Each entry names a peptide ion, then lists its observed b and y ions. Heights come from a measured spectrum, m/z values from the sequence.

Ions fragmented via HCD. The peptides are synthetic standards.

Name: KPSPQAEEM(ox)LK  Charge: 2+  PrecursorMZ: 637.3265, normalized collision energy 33
147.113 41 y1
226.155 100 b2
260.197 24 y2
313.187 28 b3
369.693 2 b7^2+
407.232 18 y3
434.214 6 b8^2+
481.237 86 y8^2+
507.732 11 b9^2+
524.753 19 y9^2+
536.275 17 y4
538.298 6 b5
564.274 5 b10^2+
573.279 45 y10^2+
609.336 7 b6
665.317 9 y5
736.355 23 y6
738.378 16 b7
864.413 7 y7
867.421 21 b8
961.466 68 y8
1014.456 18 b9
1048.498 50 y9
1127.540 16 b10
1145.551 51 y10

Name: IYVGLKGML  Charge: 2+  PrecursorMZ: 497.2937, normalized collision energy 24
132.102 8 y1
263.142 1 y2
277.155 57 b2
359.220 2 y7^2+
376.223 7 b3
431.746 3 b8^2+
433.245 1 b4
440.752 4 y8^2+
448.259 3 y4
561.343 4 y5
618.364 37 y6
717.433 100 y7
731.445 2 b7
862.486 10 b8
880.496 17 y8

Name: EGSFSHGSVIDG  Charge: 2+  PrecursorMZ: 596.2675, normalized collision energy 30
187.071 8 b2
191.066 100 y2
274.103 3 b3
304.150 24 y3
444.696 5 b9^2+
645.263 5 b6
702.284 5 b7
789.316 20 b8
888.385 79 b9
918.432 4 y9
1001.469 34 b10
1005.464 4 y10

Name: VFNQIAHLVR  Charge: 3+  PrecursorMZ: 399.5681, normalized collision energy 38
175.119 46 y1
247.144 2 b2
262.669 25 y4^2+
274.187 20 y2
298.187 8 y5^2+
354.729 1 y6^2+
387.271 33 y3
524.330 47 y4
595.367 100 y5
708.452 46 y6
836.510 15 y7
950.553 6 y8